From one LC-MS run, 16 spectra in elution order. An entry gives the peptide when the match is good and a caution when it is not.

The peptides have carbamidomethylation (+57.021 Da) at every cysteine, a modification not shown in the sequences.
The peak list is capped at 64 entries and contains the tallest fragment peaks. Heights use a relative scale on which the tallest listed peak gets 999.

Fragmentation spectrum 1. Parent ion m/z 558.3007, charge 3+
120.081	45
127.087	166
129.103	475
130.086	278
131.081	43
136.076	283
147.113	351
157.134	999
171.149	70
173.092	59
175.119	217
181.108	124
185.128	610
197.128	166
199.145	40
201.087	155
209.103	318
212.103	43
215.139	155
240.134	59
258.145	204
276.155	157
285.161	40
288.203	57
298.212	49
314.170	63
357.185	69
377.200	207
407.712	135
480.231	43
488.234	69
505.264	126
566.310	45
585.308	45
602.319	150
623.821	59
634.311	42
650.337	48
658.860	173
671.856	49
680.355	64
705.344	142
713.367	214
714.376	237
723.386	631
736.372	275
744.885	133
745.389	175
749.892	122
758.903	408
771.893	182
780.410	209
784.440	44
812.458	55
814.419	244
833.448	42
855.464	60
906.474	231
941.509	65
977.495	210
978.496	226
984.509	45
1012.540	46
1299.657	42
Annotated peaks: y(1) 147.113, y(2) 276.155, y(3) 377.200, y(4) 505.264, y(5) 634.311, y(6) 705.344, y(9)(2+) 566.310, y(10)(2+) 623.821, y(11)(2+) 680.355, y(12)(2+) 744.885, y(13)(2+) 780.410, b(2) 185.128, b(3) 314.170, y(1)-H2O 129.103, y(1)-NH3 130.086, y(2)-H2O 258.145, y(4)-NH3 488.234, y(11)-NH3(2+) 671.856, y(12)-NH3(2+) 736.372, y(13)-NH3(2+) 771.893, a(2) 157.134, int AE-CO 173.092, int AE 201.087, y(12)(2+) 13C 745.389
Possible peptides:
  LAEIDRVK[+43.0058]AEQTEK (75%)
Observed mass: 1671.880 Da

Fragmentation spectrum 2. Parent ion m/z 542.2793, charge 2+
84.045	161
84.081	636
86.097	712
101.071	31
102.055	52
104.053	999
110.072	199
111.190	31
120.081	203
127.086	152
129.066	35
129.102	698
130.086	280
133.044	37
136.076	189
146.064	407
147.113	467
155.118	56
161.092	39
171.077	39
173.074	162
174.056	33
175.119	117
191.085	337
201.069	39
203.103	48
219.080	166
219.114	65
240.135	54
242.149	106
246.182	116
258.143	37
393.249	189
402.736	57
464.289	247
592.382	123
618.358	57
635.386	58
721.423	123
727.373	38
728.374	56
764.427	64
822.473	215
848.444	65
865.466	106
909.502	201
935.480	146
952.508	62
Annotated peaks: y(1) 147.113, y(2) 246.182, y(3) 393.249, y(4) 464.289, y(5) 635.386, y(6) 764.427, y(7) 865.466, y(8) 952.508, b(2) 219.080, y(1)-H2O 129.102, y(1)-NH3 130.086, y(5)-NH3 618.358, y(7)-NH3 848.444, y(8)-NH3 935.480, b(2)-H2O 201.069, a(2) 191.085, int AF 219.114, immonium E-H2O 84.045, immonium K-NH3 84.081, immonium E 102.055, immonium M 104.053, immonium F 120.081
Possible peptides:
  MSTEK[+43.0058]AFVK (90%)
Modifications: carbamylation on K5; Intensity explained: 61%; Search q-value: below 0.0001; Observed mass: 1082.544 Da

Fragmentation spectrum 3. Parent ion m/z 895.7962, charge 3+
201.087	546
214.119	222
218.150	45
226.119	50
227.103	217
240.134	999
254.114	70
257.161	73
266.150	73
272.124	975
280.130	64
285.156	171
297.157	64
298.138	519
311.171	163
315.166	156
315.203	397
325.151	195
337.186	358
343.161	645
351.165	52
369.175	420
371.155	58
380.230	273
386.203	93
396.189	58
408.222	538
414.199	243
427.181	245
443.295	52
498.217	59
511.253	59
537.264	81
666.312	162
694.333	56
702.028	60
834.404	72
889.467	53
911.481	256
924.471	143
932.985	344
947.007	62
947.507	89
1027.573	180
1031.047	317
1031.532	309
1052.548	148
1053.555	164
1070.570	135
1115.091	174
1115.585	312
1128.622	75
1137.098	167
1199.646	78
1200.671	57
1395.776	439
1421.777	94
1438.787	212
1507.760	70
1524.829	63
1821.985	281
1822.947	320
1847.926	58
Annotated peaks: no assignments
Possible peptides: no reliable match
Observed mass: 2684.367 Da

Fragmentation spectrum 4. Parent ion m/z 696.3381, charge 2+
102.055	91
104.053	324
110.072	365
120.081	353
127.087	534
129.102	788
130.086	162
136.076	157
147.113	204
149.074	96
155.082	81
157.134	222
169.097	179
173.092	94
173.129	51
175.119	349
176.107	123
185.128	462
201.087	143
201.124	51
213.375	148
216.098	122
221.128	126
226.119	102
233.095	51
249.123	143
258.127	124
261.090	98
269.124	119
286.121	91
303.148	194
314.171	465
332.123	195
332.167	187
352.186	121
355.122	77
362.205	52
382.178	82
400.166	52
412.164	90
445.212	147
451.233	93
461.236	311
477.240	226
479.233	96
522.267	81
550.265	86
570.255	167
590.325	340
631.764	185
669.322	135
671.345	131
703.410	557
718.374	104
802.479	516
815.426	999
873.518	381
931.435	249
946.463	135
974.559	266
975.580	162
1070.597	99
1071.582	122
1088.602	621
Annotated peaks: y(1) 147.113, y(8) 718.374, y(9) 815.426, y(10) 946.463, b(2) 185.128, b(3) 314.171, b(4) 445.212, y(1)-H2O 129.102, y(1)-NH3 130.086, a(2) 157.134, int GAS 216.098, int PGA 226.119, int MPG 286.121, immonium E 102.055, immonium M 104.053
Possible peptides:
  IAEMMPGASGAEVK isolated at M+1 (99%)
Modifications: none; Intensity explained: 32%; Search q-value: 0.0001; Observed mass: 1390.662 Da (M+1 peak)

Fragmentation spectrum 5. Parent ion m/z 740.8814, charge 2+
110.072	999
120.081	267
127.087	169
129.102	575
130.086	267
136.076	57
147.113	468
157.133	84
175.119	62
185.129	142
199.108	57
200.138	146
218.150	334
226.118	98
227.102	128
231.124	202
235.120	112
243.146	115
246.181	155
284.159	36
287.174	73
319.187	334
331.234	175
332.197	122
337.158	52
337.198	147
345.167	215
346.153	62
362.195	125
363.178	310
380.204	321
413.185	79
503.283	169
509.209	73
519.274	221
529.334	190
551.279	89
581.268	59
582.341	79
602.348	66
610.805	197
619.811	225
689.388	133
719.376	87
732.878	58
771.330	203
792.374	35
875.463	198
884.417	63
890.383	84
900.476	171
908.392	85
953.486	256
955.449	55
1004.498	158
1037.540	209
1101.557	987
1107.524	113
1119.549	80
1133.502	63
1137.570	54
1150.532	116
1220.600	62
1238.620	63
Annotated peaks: y(1) 147.113, y(2) 218.150, y(3) 331.234, y(5) 503.283, y(6) 602.348, y(7) 689.388, y(8) 875.463, y(9) 1004.498, y(10) 1101.557, y(10)(2+) 551.279, y(11) 1238.620, y(11)(2+) 619.811, b(2) 243.146, b(3) 380.204, b(6) 792.374, b(10) 1150.532, y(1)-H2O 129.102, y(1)-NH3 130.086, y(2)-H2O 200.138, y(11)-H2O 1220.600, y(11)-H2O(2+) 610.805, b(2)-NH3 226.118, b(3)-H2O 362.195, b(3)-NH3 363.178, b(10)-NH3 1133.502, int IA-CO 157.133, int IA 185.129, int PE-CO 199.108, int PE 227.102, int HP 235.120, int PEW 413.185, immonium H 110.072
Possible peptides:
  AK[+43.0058]HPEWSVGDIAK (60%)
  [+43.0058]-AKHPEWSVGDIAK (30%)
Same sequence; the site is what is uncertain.
Observed mass: 1479.748 Da

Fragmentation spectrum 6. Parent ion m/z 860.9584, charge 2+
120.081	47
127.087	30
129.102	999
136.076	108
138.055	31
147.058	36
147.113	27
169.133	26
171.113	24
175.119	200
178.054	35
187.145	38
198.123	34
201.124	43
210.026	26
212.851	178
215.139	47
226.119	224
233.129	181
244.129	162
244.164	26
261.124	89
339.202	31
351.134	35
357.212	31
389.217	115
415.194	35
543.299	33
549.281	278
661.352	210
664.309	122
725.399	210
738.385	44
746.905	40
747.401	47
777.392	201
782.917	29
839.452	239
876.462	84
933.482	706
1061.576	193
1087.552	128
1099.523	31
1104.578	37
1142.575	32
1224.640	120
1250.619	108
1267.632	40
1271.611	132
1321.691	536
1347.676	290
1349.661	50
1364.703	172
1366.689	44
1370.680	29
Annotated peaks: y(1) 175.119, y(4) 549.281, y(5) 664.309, y(6) 777.392, y(7) 876.462, y(8) 933.482, y(9) 1061.576, y(10) 1224.640, y(11) 1321.691, y(11)(2+) 661.352, y(12)(2+) 725.399, y(13)(2+) 782.917, a(1) 129.102, a(2) 244.129, int TL-CO 187.145, int TL 215.139, int PY-CO 233.129, int PY 261.124, int KPY 389.217, immonium Y 136.076
Possible peptides:
  [+43.0058]-LDKPYKGVIDCTLR (60%)
  LDKPYK[+43.0058]GVIDCTLR (15%)
  LDK[+43.0058]PYKGVIDCTLR (10%)
Same sequence; the site is what is uncertain.
Observed mass: 1719.902 Da

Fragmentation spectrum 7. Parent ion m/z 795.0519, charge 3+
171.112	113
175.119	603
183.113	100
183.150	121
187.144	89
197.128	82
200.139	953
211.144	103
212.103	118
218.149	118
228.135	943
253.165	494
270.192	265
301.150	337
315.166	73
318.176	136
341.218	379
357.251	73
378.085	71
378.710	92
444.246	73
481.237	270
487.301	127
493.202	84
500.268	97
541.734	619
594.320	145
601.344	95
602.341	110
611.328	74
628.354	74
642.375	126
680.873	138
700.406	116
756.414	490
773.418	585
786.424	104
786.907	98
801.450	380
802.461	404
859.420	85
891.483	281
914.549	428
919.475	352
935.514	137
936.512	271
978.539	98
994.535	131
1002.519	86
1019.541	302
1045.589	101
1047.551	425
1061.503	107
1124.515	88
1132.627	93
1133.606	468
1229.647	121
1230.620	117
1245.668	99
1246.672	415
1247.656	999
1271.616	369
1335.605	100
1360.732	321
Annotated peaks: y(3) 318.176, y(4) 481.237, y(5) 594.320, y(9) 1124.515, y(11) 1335.605, b(2) 270.192, b(5) 642.375, b(6) 756.414, b(6)(2+) 378.710, b(7) 919.475, b(8) 1047.551, b(17)(2+) 1061.503, y(3)-NH3 301.150, b(2)-NH3 253.165, b(3)-H2O(2+) 175.119, a(7) 891.483, a(8) 1019.541
Possible peptides:
  LRPFQNYQPNGYM[+15.9949]YLYGNK isolated at M+1 (98%)
Modifications: oxidation on M13; Intensity explained: 30%; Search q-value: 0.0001; Observed mass: 2382.134 Da (M+1 peak)

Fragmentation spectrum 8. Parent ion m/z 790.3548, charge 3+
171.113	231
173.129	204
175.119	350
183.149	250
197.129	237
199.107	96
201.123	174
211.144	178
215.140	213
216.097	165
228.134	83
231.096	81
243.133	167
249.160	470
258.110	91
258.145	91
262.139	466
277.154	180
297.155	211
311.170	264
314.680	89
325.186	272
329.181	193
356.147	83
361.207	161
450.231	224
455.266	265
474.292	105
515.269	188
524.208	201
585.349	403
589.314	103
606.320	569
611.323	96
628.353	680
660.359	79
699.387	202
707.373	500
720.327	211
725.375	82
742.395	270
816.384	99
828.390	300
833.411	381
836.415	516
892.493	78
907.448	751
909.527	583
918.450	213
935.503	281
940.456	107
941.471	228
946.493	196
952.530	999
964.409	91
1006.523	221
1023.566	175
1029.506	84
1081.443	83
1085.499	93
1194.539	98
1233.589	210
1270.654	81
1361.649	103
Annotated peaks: y(2) 262.139, y(3) 361.207, y(4) 474.292, y(5) 589.314, y(6) 660.359, y(9) 918.450, y(17)(2+) 964.409, b(2) 201.123, b(3) 329.181, b(3)-H2O 311.170, a(2) 173.129
Possible peptides:
  ISQLEDELEDEQGSNADLVDK + a sodium ion in place of a proton (+21.982 Da) (site open) (40%)
Observed mass: 2368.043 Da

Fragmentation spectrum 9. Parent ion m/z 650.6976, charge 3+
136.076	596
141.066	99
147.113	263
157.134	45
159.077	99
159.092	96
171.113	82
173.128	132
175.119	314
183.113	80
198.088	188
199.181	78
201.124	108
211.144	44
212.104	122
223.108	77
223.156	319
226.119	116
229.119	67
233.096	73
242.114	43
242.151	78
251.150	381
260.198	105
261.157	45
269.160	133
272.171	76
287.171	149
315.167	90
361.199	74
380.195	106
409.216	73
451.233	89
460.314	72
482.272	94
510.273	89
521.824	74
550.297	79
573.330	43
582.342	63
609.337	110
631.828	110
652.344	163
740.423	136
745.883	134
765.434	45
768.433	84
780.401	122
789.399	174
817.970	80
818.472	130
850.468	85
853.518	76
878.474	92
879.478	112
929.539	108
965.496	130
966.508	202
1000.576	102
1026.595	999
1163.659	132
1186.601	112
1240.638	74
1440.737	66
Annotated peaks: y(1) 175.119, y(9) 929.539, y(10) 1026.595, y(11) 1163.659, y(15)(2+) 768.433, y(16)(2+) 817.970, b(2) 159.077, b(4) 315.167, y(11)-H2O(2+) 573.330, b(2)-H2O 141.066, b(3)-H2O 198.088, a(4) 287.171, int PGA 226.119, int AVA 242.151, y(16)(2+) 13C 818.472
Possible peptides:
  GTGVVTASLHPGAVATELLR isolated at M+1 (90%)
Modifications: none; Intensity explained: 32%; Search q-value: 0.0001; Observed mass: 1949.071 Da (M+1 peak)

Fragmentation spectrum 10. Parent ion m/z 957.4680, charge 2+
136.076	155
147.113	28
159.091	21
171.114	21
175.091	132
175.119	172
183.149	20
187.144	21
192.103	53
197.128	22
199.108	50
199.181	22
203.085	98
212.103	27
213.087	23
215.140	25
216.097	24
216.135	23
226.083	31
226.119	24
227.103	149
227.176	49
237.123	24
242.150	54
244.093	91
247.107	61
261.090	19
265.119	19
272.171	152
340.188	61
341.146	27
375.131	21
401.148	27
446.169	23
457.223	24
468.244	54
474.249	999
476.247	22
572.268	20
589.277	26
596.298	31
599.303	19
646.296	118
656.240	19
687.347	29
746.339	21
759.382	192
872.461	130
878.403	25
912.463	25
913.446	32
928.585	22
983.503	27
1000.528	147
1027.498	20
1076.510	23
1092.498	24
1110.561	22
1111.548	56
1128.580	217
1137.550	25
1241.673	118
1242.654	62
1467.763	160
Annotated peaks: y(1) 175.119, y(4) 474.249, y(5) 589.277, y(6) 646.296, y(7) 759.382, y(8) 872.461, y(9) 1000.528, y(10) 1128.580, y(11) 1241.673, y(13) 1467.763, b(2) 203.085, b(4) 446.169, y(4)-NH3 457.223, y(9)-NH3 983.503, y(10)-H2O 1110.561, y(10)-NH3 1111.548, a(2) 175.091, int LG 171.114, int PE-CO 199.108, int IL-CO 199.181, int NP 212.103, int DP 213.087, int EN-CO 216.097, int EN-H2O 226.083, int PE 227.103, int IL 227.176, int IQ 242.150, int EN 244.093, int ME 261.090, int PEI 340.188, int ENP 341.146, int MEN 375.131, int PEIQ 468.244
Possible peptides:
  AMENPEIQQILGDPAMR isolated at M+1 (99%)
Modifications: none; Intensity explained: 76%; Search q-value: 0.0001; Observed mass: 1912.921 Da (M+1 peak)

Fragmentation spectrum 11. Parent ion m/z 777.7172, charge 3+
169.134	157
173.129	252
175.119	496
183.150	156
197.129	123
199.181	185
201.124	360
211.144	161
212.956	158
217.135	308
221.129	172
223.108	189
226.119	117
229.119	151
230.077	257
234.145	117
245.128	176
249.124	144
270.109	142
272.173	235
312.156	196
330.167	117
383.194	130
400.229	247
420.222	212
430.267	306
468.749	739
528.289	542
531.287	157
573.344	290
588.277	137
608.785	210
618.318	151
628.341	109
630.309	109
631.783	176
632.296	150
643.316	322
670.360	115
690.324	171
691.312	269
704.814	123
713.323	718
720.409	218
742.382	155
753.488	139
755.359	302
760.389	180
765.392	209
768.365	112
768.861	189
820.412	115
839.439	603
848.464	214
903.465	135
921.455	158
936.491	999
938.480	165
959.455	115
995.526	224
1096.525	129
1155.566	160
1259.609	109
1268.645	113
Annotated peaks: y(1) 175.119, y(3) 400.229, y(4) 528.289, y(5) 643.316, y(6) 742.382, y(7) 839.439, y(7)(2+) 420.222, y(8) 936.491, y(8)(2+) 468.749, y(9) 1096.525, b(8) 921.455, a(2) 199.181, int PVD 312.156, int LDT 330.167
Possible peptides:
  LLDTLDSYIAECPPVDQPQR isolated at M+1 (90%)
Modifications: only the fixed ones; Intensity explained: 35%; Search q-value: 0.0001; Observed mass: 2330.130 Da (M+1 peak)

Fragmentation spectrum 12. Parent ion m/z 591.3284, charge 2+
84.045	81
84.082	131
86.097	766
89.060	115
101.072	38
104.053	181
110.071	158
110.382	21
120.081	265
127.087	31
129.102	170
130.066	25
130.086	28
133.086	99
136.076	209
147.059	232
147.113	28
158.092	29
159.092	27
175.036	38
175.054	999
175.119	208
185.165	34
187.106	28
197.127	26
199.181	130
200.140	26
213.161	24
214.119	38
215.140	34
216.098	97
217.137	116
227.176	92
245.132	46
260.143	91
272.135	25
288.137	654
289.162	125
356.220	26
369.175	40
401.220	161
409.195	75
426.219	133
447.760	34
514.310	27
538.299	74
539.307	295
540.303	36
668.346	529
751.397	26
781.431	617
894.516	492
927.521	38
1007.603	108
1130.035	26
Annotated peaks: y(1) 175.119, y(2) 289.162, y(3) 426.219, y(4) 539.307, y(5) 668.346, y(6) 781.431, y(7) 894.516, y(7)(2+) 447.760, y(8) 1007.603, b(1) 175.054, b(2) 288.137, b(3) 401.220, b(4) 514.310, y(1)-NH3 158.092, y(2)-NH3 272.135, y(3)-NH3 409.195, a(1) 147.059, a(2) 260.143, int IL-CO 199.181, int IL 227.176, int LLE 356.220, immonium E-H2O 84.045, immonium L/I 86.097, immonium M 104.053, immonium H 110.071
Possible peptides:
  [+43.0058]-MILLEIHNR (90%)
Modifications: carbamylation on the N-terminus; Intensity explained: 76%; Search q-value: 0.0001; Observed mass: 1180.642 Da

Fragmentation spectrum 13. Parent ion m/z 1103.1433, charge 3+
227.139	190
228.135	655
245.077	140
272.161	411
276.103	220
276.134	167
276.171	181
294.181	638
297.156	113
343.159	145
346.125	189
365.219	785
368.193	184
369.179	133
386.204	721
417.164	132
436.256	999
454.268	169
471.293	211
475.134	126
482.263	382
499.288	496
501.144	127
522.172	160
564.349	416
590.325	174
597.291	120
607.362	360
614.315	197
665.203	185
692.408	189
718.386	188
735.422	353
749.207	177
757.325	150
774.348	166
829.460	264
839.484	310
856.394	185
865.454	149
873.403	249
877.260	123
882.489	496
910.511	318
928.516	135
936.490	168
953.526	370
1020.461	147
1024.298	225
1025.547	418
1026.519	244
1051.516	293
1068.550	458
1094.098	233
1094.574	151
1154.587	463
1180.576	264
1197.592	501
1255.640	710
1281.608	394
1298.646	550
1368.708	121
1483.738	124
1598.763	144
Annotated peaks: no assignments
Possible peptides: no peptide assigned
Observed mass: 3306.408 Da

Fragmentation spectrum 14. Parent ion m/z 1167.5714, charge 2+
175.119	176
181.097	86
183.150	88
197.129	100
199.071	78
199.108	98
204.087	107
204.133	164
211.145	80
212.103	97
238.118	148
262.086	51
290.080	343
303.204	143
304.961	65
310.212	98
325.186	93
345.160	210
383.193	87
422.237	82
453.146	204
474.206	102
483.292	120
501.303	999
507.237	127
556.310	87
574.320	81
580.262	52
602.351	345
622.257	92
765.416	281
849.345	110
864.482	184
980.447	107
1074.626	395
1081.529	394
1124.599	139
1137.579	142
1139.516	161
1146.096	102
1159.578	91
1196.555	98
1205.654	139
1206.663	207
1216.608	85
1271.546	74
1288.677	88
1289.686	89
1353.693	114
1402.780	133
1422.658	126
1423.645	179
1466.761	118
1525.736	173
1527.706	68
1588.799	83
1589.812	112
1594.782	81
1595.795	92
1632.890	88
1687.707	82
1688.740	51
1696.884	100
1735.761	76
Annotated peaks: y(2) 204.133, y(3) 303.204, y(5) 501.303, y(6) 602.351, y(7) 765.416, y(8) 864.482, y(10) 1074.626, y(11) 1205.654, b(3) 345.160, b(4) 474.206, b(8) 980.447, y(5)-H2O 483.292, b(7)-H2O 849.345, int PIV 310.212, int CEY 453.146, int PIVYT 574.320, y(11) 13C 1206.663
Possible peptides:
  ALCEYTELM[+15.9949]MPIVYTPTVGK isolated at M+2 (95%)
Modifications: oxidation on M9; Intensity explained: 42%; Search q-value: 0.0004; Observed mass: 2333.128 Da (M+2 peak)

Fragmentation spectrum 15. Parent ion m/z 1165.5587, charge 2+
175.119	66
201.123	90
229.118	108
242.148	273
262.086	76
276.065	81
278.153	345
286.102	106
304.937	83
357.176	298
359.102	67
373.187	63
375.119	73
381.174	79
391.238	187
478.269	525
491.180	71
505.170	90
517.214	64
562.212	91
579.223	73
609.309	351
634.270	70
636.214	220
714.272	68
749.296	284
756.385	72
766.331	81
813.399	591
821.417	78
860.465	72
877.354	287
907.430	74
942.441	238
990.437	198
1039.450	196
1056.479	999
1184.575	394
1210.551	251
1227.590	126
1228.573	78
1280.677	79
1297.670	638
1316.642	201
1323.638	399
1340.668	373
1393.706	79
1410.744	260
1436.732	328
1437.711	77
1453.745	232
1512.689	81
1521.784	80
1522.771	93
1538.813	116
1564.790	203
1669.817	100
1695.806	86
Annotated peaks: y(2) 278.153, y(3) 391.238, y(4) 478.269, y(5) 609.309, y(6) 756.385, y(7) 813.399, y(8) 942.441, y(9) 1056.479, y(10) 1227.590, y(11) 1340.668, y(12) 1453.745, b(3) 242.148, b(4) 357.176, b(7) 749.296, b(8) 877.354, b(9) 990.437, y(9)-NH3 1039.450, y(10)-NH3 1210.551, y(11)-NH3 1323.638, y(12)-NH3 1436.732, y(13)-NH3 1564.790, int SL 201.123, int ID 229.118, int CT 262.086, int DC 276.065, int MQI 373.187
Possible peptides:
  GAIDCTMQILK[+43.0058]NEGFMSLMK (90%)
Modifications: carbamylation on K11; Intensity explained: 65%; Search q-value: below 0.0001; Observed mass: 2329.103 Da

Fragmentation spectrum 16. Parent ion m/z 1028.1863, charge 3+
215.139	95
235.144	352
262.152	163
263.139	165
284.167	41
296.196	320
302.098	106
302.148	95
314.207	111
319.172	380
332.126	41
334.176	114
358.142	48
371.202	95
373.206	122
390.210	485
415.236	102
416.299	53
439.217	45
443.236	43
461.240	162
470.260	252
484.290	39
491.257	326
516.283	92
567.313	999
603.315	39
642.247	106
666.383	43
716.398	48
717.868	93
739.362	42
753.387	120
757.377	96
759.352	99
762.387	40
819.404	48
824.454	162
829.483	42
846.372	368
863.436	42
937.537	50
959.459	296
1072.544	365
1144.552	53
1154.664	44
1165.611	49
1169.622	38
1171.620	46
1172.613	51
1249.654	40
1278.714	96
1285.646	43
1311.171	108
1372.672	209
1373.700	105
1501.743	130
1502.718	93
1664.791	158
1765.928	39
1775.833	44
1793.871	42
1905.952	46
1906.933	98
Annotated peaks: y(2) 284.167, y(3) 371.202, y(4) 484.290, y(6) 759.352, y(7) 846.372, y(8) 959.459, y(9) 1072.544, y(10) 1171.620, y(11) 1285.646, y(12) 1372.672, y(13) 1501.743, y(14) 1664.791, y(16) 1905.952, y(23)(2+) 1311.171, b(2) 215.139, b(3) 314.207, b(4) 461.240, b(7) 762.387, y(15)-NH3 1775.833, b(3)-H2O 296.196, b(4)-H2O 443.236, int PGF 302.148, int PGFI 415.236, int PGFIT 516.283, int PGFITS 603.315, y(10) 13C 1172.613
Possible peptides:
  LTVM[+15.9949]PGFITSILQYESNVLLSCDISHK isolated at M+1 (65%)
  LTVM[+15.9949]PGFITSILQ[+0.9840]YESNVLLSCDISHK (20%)
Deamidation and a 13C precursor both add about 1 Da.
Observed mass: 3081.537 Da (M+1 peak)

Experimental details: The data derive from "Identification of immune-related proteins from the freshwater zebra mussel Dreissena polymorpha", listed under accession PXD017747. organism=Dreissena polymorpha. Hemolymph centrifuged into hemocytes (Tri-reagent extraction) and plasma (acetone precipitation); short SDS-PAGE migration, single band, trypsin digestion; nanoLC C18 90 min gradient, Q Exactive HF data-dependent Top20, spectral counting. Proteins were subjected to digestion with trypsin. Measured on Q Exactive HF.